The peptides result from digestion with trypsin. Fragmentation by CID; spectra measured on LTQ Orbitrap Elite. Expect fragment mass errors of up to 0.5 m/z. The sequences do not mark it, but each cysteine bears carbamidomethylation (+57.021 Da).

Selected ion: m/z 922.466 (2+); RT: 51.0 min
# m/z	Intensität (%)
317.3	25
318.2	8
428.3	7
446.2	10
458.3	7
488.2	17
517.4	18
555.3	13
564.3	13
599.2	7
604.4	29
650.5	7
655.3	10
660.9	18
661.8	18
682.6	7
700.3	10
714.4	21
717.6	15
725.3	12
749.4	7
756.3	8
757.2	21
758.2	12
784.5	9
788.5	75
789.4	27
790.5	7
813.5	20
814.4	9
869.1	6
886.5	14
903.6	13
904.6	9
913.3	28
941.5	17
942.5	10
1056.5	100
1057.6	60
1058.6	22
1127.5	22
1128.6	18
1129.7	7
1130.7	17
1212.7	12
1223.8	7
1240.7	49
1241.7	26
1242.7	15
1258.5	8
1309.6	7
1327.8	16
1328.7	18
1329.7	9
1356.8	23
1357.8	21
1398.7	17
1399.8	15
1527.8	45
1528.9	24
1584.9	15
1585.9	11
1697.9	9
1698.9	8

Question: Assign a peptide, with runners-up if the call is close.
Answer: MAERPEVQDALSAEGLK (99%)

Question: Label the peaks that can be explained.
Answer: 1056.5 b9 | 788.5 y8 | 1057.6 b9 13C | 1240.7 b11 | 1527.8 b14 | 604.4 y6 | 789.4 y8 13C | 317.3 y3 | 1528.9 b14 13C | 1356.8 y13 | 1127.5 b10 | 714.4 b6 | 757.2 y14++ | 1357.8 y13 13C | 813.5 b7 | 517.4 y5 | 1128.6 b10 13C | 941.5 b8 | 488.2 b4 | 1398.7 b13 | 1130.7 y11 | 1327.8 b12 | 1399.8 b13 13C | 1584.9 b15 | 886.5 y9-NH3 | 903.6 y9 | 564.3 b10++ | 1212.7 a11 | 1585.9 b15 13C | 942.5 b8 13C | 446.2 y4 | 904.6 y9 13C | 1697.9 b16 | 814.4 b7 13C | 1698.9 b16 13C | 1223.8 b11-NH3 | 428.3 y4-H2O | 1309.6 b12-H2O

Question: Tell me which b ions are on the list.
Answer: b4, b6, b7, b8, b9, b10, b11, b12, b13, b14, b15 and b16.